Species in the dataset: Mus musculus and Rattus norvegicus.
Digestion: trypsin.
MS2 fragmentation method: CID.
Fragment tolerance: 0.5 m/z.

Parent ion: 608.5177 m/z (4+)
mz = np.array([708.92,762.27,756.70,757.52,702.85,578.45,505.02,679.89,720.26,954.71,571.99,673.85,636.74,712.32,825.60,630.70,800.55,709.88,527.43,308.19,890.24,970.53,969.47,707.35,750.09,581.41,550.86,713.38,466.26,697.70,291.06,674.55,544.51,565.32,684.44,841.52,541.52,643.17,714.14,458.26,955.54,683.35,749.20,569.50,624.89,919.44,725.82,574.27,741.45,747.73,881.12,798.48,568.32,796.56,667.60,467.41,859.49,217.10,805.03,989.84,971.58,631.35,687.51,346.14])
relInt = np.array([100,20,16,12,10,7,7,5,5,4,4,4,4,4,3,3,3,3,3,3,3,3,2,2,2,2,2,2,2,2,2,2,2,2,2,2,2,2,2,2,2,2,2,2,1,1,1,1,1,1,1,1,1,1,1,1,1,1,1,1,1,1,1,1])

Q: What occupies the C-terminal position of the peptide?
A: Lysine, symbol K.

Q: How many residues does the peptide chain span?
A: The peptide is 20 residues long.

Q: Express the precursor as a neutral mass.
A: 2430.042 Da, found by subtracting 1.00728 from the m/z and multiplying the difference by 4.

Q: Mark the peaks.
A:
y6: 712.32
y8 +EE: 970.53
y10++ +GK: 578.45
y14++: 825.60
y14+++: 550.86
y15++ +E: 890.24
y16++ +E: 954.71
y19+++ +C[+57.0215]SE: 762.27
b2 +FC[+57.0215]: 308.19
y18-H2O+++: 702.85
y6 13C: 713.38
y8 13C: 971.58

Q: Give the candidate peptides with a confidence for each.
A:
#1 FC[+57.0215]SEEEHPMEGKEEFVATFK	near certain

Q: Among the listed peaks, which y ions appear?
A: y6, y8, y10, y14, y15, y16 and y19.

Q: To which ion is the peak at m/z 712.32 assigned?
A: Ion y6 is the peak at m/z 712.32: the last 6 residues (FVATFK), charge 1+.